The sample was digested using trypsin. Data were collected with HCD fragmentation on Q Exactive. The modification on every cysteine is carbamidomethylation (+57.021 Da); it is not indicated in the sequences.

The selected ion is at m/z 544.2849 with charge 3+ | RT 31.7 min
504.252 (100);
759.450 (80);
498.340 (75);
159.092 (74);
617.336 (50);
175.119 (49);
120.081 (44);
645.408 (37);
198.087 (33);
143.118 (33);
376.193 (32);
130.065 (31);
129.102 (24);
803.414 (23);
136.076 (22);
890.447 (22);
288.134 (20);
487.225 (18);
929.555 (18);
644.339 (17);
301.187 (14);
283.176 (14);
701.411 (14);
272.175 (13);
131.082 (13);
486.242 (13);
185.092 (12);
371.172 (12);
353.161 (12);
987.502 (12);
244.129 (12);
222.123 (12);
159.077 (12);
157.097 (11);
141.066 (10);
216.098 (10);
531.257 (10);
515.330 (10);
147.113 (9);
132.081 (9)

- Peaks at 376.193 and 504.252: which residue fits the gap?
  Gap 128.059: glutamine (Q), residue mass 128.059.

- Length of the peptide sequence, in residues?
  The peptide is 13 residues long.

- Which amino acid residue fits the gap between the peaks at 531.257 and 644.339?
  Gap 113.082: leucine or isoleucine (L/I), residue mass 113.084.

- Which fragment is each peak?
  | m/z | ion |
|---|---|
| 504.25 | y4 |
| 159.09 | imm W |
| 617.34 | y5 |
| 175.12 | y1 |
| 376.19 | y3 |
| 803.41 | y6 |
| 890.45 | y7 |
| 288.13 | internal TW |
| 487.23 | y4-NH3 |
| 644.34 | b5 |
| 486.24 | y4-H2O |
| 185.09 | internal PS |
| 371.17 | internal PSW |
| 353.16 | internal PSW-H2O |
| 987.50 | y8 |
| 244.13 | b2 |
| 157.10 | internal PS-CO |
| 531.26 | b4 |

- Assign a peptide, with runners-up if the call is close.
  {"DKTWIPSWIQSNR": 0.99}
Probable second peptide in the scan: GTGINFPILR, charge 2, m/z 544.32; its peaks: b2 159.08, b3 216.10, y4 498.34, y5 645.41, y6 759.45, y8 929.56